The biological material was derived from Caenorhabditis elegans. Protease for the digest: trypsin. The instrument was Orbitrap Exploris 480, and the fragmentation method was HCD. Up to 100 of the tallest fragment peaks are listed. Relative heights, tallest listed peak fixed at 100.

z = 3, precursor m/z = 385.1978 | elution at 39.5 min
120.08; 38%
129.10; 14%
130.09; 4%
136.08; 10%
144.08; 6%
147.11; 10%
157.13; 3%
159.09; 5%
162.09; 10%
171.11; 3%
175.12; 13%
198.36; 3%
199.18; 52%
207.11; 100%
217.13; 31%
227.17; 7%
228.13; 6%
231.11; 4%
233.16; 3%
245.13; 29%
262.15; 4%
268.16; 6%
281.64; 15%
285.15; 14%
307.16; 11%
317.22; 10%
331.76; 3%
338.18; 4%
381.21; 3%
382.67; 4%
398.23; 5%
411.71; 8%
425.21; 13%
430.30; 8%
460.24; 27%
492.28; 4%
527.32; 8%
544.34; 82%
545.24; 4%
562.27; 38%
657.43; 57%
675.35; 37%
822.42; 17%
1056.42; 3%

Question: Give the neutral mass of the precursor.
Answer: 1152.572 Da, which is the difference m/z − 1.00728 multiplied by 3.

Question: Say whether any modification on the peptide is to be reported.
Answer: No reportable modification.

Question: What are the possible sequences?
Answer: SFPFIHYSR
Probability correct: 99%
Alternatives: none found

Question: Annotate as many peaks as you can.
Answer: 120.08 immonium F, 136.08 immonium Y, 175.12 y1, 207.11 a2, 245.13 y2-NH3, 262.15 y2, 281.64 y4++, 307.16 y7+++, 338.18 y5++, 411.71 y6++, 425.21 y3, 460.24 y7++, 545.24 y4-NH3, 562.27 y4, 675.35 y5, 822.42 y6